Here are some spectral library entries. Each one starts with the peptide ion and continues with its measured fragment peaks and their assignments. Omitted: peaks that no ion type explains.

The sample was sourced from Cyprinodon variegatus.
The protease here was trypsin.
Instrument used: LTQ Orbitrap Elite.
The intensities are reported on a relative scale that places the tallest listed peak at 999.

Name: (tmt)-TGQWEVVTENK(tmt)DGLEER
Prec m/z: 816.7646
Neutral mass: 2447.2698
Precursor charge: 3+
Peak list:
peak_mz:102.055 abundance:90 ann:imm. E
peak_mz:112.087 abundance:76 ann:imm. R-NH3
peak_mz:158.092 abundance:98 ann:y1-NH3
peak_mz:175.119 abundance:387 ann:y1
peak_mz:230.170 abundance:892 ann:tag ion
peak_mz:287.135 abundance:99 ann:y2-NH3
peak_mz:303.223 abundance:139 ann:a1
peak_mz:304.162 abundance:441 ann:y2
peak_mz:331.218 abundance:168 ann:b1
peak_mz:388.239 abundance:129 ann:b2
peak_mz:488.302 abundance:180 ann:a3
peak_mz:516.299 abundance:525 ann:b3
peak_mz:603.310 abundance:999 ann:y5
peak_mz:674.380 abundance:137 ann:a4
peak_mz:702.375 abundance:163 ann:b4
peak_mz:718.336 abundance:103 ann:y6
peak_mz:759.902 abundance:69 ann:y11++
peak_mz:803.422 abundance:153 ann:a5
peak_mz:831.421 abundance:767 ann:b5
peak_mz:873.958 abundance:71 ann:y13++
peak_mz:930.494 abundance:197 ann:b6
peak_mz:1029.550 abundance:118 ann:b7
peak_mz:1189.634 abundance:107 ann:y8
peak_mz:1419.716 abundance:174 ann:y10
Posterior probability: 99%

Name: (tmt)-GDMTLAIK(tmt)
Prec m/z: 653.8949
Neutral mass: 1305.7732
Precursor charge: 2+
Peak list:
peak_mz:230.170 abundance:999 ann:tag ion
peak_mz:259.197 abundance:42 ann:a1
peak_mz:286.176 abundance:31 ann:int(TLA)
peak_mz:287.192 abundance:89 ann:b1
peak_mz:376.276 abundance:523 ann:y1
peak_mz:402.219 abundance:890 ann:b2
peak_mz:417.217 abundance:33 ann:int(MTLA)
peak_mz:489.360 abundance:346 ann:y2
peak_mz:505.264 abundance:115 ann:a3
peak_mz:533.260 abundance:315 ann:b3
peak_mz:560.398 abundance:378 ann:y3
peak_mz:606.312 abundance:244 ann:a4
peak_mz:616.296 abundance:57 ann:b4-H2O
peak_mz:634.306 abundance:735 ann:b4
peak_mz:673.481 abundance:170 ann:y4
peak_mz:719.396 abundance:303 ann:a5
peak_mz:729.378 abundance:46 ann:b5-H2O
peak_mz:747.390 abundance:640 ann:b5
peak_mz:774.528 abundance:76 ann:y5
peak_mz:790.429 abundance:117 ann:a6
peak_mz:818.427 abundance:768 ann:b6
peak_mz:905.570 abundance:175 ann:y6
peak_mz:931.508 abundance:219 ann:b7
peak_mz:1020.599 abundance:50 ann:y7
peak_mz:1306.781 abundance:917 ann:prec
Posterior probability: 99%

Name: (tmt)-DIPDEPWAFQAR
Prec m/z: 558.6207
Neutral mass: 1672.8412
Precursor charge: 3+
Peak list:
peak_mz:101.071 abundance:71 ann:imm. Q
peak_mz:102.055 abundance:172 ann:imm. E
peak_mz:120.081 abundance:169 ann:imm. F
peak_mz:158.092 abundance:87 ann:y1-NH3
peak_mz:175.119 abundance:226 ann:y1
peak_mz:213.088 abundance:77 ann:int(PD)
peak_mz:229.130 abundance:73 ann:y2-NH3
peak_mz:230.170 abundance:308 ann:tag ion
peak_mz:246.157 abundance:55 ann:y2
peak_mz:256.145 abundance:212 ann:int(PW-CO)
peak_mz:276.134 abundance:98 ann:int(FQ)
peak_mz:284.139 abundance:135 ann:int(PW)
peak_mz:345.197 abundance:833 ann:b1
peak_mz:347.171 abundance:107 ann:int(AFQ)
peak_mz:355.177 abundance:88 ann:int(PWA)
peak_mz:357.188 abundance:89 ann:y3-NH3
peak_mz:374.216 abundance:78 ann:y3
peak_mz:430.287 abundance:377 ann:a2
peak_mz:458.281 abundance:973 ann:b2
peak_mz:504.254 abundance:82 ann:y4-NH3
peak_mz:521.283 abundance:338 ann:y4
peak_mz:592.320 abundance:894 ann:y5
peak_mz:670.361 abundance:999 ann:b4
peak_mz:771.407 abundance:301 ann:a5
peak_mz:778.398 abundance:530 ann:y6
peak_mz:799.403 abundance:815 ann:b5
peak_mz:875.451 abundance:323 ann:y7
Posterior probability: 99%

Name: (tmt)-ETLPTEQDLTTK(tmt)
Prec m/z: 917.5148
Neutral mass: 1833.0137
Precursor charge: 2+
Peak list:
peak_mz:230.170 abundance:989 ann:tag ion
peak_mz:310.140 abundance:49 ann:int(PTE-H2O)
peak_mz:328.151 abundance:42 ann:int(PTE)
peak_mz:331.218 abundance:237 ann:a1
peak_mz:359.212 abundance:611 ann:b1
peak_mz:376.276 abundance:230 ann:y1
peak_mz:432.266 abundance:265 ann:a2
peak_mz:442.250 abundance:99 ann:b2-H2O
peak_mz:456.209 abundance:51 ann:int(PTEQ)
peak_mz:460.260 abundance:999 ann:b2
peak_mz:477.323 abundance:223 ann:y2
peak_mz:545.350 abundance:391 ann:a3
peak_mz:555.333 abundance:97 ann:b3-H2O
peak_mz:571.236 abundance:160 ann:int(PTEQD)
peak_mz:573.344 abundance:494 ann:b3
peak_mz:578.371 abundance:250 ann:y3
peak_mz:691.456 abundance:233 ann:y4
peak_mz:771.443 abundance:56 ann:b5
peak_mz:806.480 abundance:106 ann:y5
peak_mz:900.482 abundance:49 ann:b6
peak_mz:1063.579 abundance:67 ann:y7
peak_mz:1261.684 abundance:364 ann:y9
peak_mz:1834.020 abundance:163 ann:prec
Posterior probability: 99%